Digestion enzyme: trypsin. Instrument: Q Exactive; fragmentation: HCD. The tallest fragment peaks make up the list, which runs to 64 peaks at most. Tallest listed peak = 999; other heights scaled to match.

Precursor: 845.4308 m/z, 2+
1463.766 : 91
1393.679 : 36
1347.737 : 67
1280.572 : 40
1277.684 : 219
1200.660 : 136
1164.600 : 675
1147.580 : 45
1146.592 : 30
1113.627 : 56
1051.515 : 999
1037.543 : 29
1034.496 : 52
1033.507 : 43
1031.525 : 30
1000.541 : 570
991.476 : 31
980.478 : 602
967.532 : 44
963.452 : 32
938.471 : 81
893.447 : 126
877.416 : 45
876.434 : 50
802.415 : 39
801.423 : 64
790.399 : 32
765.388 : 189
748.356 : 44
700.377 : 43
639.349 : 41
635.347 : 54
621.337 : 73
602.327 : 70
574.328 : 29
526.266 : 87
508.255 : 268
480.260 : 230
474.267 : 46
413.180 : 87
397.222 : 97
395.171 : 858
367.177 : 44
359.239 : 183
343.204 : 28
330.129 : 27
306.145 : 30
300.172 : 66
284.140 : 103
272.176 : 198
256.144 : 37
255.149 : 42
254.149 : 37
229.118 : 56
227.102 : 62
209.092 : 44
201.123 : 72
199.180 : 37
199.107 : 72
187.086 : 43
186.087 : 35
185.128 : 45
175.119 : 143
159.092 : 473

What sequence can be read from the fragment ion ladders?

The 2+ precursor ion, m/z 845.4308, has neutral mass 1688.847 Da.

y ladder, read from the C-terminal end, beginning with water plus a proton (19.018):
y1 175.119: +156.101 = R
y3 359.239: +184.120 = a gap that fits A + L/I (order open)
y4 474.267: +115.028 = D
y5 602.327: +128.060 = Q
y6 765.388: +163.061 = Y
y7 893.447: +128.059 = Q
y8 980.478: +87.031 = S
y9 1051.515: +71.037 = A
y10 1164.600: +113.085 = L/I
y11 1277.684: +113.084 = L/I
y12 1463.766: +186.082 = W
From the last y ion to the intact peptide (MH+): 226.09 = a gap that fits E + P (order open)

Reading the b ions from the N-terminus, with a proton (1.007) as the start:
b2 227.102: +226.095 = a gap that fits E + P (order open)
b3 413.180: +186.078 = W
b4 526.266: +113.086 = L/I
b5 639.349: +113.083 = L/I

The steps fix <gap 226.095>WLLASQYQD<gap 184.120>R, where a mass stands for residues that they leave open. I and L are not distinguished.

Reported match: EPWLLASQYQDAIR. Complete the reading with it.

EP weighs 226.095, for the gap of 226.095.
AI weighs 184.121, for the gap of 184.120.
Whole peptide: calculated 1688.852 Da, measured 1688.847.

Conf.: confident, 99%
What each peak is:
1051.515 → y9+
395.171 → b3-H2O+
1164.600 → y10+
980.478 → y8+
159.092 → Imm-W
508.255 → b4-H2O+
1277.684 → y11+
272.176 → WL-CO internal
765.388 → y6+
359.239 → y3+
175.119 → y1+
893.447 → y7+
284.140 → PW internal
397.222 → PWL internal
1463.766 → y12+
526.266 → b4+
413.180 → b3+
621.337 → b5-H2O+
199.107 → a2+
602.327 → y5+
300.172 → WL internal
227.102 → b2+
1034.496 → y9-NH3+
474.267 → y4+
1147.580 → y10-NH3+
185.128 → LA internal
209.092 → b2-H2O+
748.356 → y6-NH3+
1033.507 → y9-H2O+
639.349 → b5+
256.144 → PW-CO internal
963.452 → y8-NH3+
1146.592 → y10-H2O+